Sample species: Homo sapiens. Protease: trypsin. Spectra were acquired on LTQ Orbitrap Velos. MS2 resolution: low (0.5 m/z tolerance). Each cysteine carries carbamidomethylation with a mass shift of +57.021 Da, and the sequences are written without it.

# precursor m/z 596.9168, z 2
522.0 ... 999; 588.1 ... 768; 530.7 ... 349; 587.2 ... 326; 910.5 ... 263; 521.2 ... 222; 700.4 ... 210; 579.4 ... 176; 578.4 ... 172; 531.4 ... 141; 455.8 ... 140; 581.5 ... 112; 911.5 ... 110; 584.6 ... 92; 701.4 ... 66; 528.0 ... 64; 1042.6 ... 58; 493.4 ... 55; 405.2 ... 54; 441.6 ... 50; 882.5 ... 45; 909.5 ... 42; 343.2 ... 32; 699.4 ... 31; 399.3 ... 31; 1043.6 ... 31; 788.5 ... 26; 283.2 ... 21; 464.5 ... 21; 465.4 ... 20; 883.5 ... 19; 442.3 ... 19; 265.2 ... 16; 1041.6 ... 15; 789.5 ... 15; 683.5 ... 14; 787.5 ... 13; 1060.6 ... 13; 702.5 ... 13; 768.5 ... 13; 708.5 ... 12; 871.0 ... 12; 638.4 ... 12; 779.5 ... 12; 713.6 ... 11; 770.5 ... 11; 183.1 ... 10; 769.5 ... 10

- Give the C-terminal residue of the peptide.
  Residue: lysine (K).

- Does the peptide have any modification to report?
  Yes; a heavy SILAC label on R1, a SILAC label on K5, a SILAC label on K8 and a SILAC label on K9.

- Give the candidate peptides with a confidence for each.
    R(+6.02)LEYK(+4.03)PIK(+4.03)K(+4.03), probability 0.98

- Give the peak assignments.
  y2 at 283.2, b6(2+) at 399.3, b3 at 405.2, b7(2+) at 455.8, y4 at 493.4, b8(2+) at 522.0, precursor-18(2+) at 588.1, b5 at 700.4, b5 iso1 at 701.4, b6-18 at 779.5, y6 at 788.5, y6 iso1 at 789.5, a7 at 882.5, b7 at 910.5, b7 iso1 at 911.5, b8 at 1042.6, b8 iso1 at 1043.6

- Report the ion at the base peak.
  It is b8(2+) at m/z 522.0: the first 8 residues (RLEYKPIK), charge 2+.

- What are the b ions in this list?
  b3, b5, b6, b7 and b8.

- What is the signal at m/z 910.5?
  It is b7 at m/z 910.5: the first 7 residues (RLEYKPI), charge 1+.